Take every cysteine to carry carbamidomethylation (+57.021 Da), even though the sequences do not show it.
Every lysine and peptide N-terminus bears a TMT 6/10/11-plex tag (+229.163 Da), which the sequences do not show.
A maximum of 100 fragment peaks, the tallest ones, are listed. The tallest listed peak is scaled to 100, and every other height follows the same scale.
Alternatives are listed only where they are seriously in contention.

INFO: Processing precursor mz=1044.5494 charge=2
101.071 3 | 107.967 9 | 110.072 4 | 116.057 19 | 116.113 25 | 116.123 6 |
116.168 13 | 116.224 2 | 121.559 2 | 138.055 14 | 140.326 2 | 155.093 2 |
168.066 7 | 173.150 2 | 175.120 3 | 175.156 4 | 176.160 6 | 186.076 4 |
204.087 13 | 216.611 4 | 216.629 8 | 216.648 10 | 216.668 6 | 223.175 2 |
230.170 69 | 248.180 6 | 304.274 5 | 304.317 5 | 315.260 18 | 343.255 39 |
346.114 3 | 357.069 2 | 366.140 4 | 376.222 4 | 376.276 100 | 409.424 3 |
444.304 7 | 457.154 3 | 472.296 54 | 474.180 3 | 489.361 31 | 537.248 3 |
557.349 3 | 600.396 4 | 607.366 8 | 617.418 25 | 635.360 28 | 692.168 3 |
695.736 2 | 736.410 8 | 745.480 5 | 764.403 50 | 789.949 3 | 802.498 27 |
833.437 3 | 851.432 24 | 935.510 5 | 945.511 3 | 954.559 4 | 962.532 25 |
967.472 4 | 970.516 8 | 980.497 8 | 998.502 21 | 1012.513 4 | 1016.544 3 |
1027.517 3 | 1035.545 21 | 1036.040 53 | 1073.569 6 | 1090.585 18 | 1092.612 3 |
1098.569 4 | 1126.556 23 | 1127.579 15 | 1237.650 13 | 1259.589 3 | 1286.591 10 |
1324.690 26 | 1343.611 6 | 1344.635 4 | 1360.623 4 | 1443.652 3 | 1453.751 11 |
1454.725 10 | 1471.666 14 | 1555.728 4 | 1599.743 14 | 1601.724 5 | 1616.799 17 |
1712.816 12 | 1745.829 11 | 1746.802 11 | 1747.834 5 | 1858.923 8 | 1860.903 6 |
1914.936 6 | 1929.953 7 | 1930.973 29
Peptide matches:
1. LEYESFQCGQQIK (confidence 99%)
Modifications: only the fixed ones
Monoisotopic mass: 2087.0763 Da
Precursor error: +3.8 ppm
Intensity explained: 68%
Order not shown by the fragments: none
Peak identities: 376.276 is y1, 230.170 is intact tag, 472.296 is b2, 1036.040 is prec-17^2, 764.403 is b4, 343.255 is b1, 489.361 is y2, 635.360 is b3, 802.498 is y5, 1324.690 is y9, 962.532 is y6, 617.418 is y3, 851.432 is b5, 1126.556 is b7, 998.502 is b6, 1035.545 is prec-18^2, 1090.585 is y7, 315.260 is a1, 1616.799 is y11, 1471.666 is b10, 1599.743 is b11, 1237.650 is y8, 1712.816 is b12, 1745.829 is y12, 1286.591 is b8, 607.366 is a3, 736.410 is a4, 980.497 is b6-18, 444.304 is a2, 1073.569 is y7-17, 1343.611 is b9, 745.480 is y4, 600.396 is y3-17, 1098.569 is a7, 101.071 is imm(Q), 474.180 is internal QCGQ, 945.511 is y6-17

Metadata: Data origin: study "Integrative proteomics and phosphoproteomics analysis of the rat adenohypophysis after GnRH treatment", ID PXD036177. Source organism: Rattus norvegicus. Sample details: material: adenohypophysis; multiplexed conditions: negative control and GnRH (gonadorelin) treated. The protease here was trypsin. The instrument in this experiment was Q Exactive HF; ions were fragmented by HCD.